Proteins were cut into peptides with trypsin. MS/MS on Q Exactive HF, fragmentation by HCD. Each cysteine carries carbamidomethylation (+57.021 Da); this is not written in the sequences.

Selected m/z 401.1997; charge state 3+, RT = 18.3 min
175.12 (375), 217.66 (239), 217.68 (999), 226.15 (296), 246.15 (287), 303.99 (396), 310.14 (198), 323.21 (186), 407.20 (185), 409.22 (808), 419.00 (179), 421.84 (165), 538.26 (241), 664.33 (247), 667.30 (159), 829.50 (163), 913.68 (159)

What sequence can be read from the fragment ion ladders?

Precursor m/z 401.1997, charge 3+, neutral mass 1200.577 Da.

y ladder, read from the C-terminal end, beginning with water plus a proton (19.018):
y1 175.12: +156.10 = R
y2 246.15: +71.03 = A
y3 409.22: +163.07 = Y
y4 538.26: +129.04 = E
y5 667.30: +129.04 = E
Between the last y ion and the whole peptide (MH+): 534.28 = a gap (residues unknown)

Reading from the N-terminal end, the b series starts at a proton (1.007):
b2 226.15: +225.14 = a gap that fits K + P (order open)
b3 323.21: +97.06 = P
b(n) 664.33: +341.12 = a gap (residues unknown)

The complement of y 667.30 lies 212.08 from b 323.21: a gap that fits D + P (order open)

Putting the steps together: [225.14 Da]P[212.08 Da]EEYAR. This is not a full sequence.

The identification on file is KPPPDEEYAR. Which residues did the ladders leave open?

KP weighs 225.148, for the gap of 225.14.
PD weighs 212.080, for the gap of 212.08.
Its calculated mass is 1200.578 Da, and the precursor gives 1200.577.

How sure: very strong, 99%
Annotated peaks:
175.12	y(1)
246.15	y(2)
409.22	y(3)
538.26	y(4)
667.30	y(5)
226.15	b(2)
323.21	b(3)
664.33	b(6)
310.14	PPD internal